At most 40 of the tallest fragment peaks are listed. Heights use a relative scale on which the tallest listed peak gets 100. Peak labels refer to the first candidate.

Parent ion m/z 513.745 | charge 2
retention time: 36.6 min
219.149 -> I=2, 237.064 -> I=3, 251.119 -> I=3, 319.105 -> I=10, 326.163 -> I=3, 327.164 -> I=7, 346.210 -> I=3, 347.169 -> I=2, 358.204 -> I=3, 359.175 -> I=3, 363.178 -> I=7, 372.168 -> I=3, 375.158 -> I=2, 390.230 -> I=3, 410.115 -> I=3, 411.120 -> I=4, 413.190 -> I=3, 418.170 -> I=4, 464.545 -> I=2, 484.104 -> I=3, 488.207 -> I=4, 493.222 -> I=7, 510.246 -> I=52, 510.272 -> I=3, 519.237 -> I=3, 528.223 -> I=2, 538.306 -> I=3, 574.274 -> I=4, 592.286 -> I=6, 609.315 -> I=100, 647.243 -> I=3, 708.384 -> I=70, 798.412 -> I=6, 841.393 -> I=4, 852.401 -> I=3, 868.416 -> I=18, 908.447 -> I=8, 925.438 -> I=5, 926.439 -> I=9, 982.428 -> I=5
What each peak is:
  319.105 b3
  346.210 int. VVF
  359.175 int. C[Carbamidomethyl]VV
  363.178 y3
  418.170 b4
  493.222 y4-NH3
  510.246 y4
  592.286 y5-NH3
  609.315 y5
  708.384 y6
  868.416 y7
  925.438 y8
Leading candidate: TGC[Carbamidomethyl]VVFMGR
Certainty: 99%
Modifications: carbamidomethylation on C3
Chemical formula: C43H71N13O12S2
Theoretical neutral mass: 1025.4787 Da
Explained intensity: 73%
Cleavages seen: 6 of 8
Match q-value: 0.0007
Precursor neutral mass: 1025.475 Da
Order not fixed by the main ion series: M7-R9

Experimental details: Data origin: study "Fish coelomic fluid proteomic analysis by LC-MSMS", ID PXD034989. The protease used was trypsin. Note that the instrument was timsTOF Pro.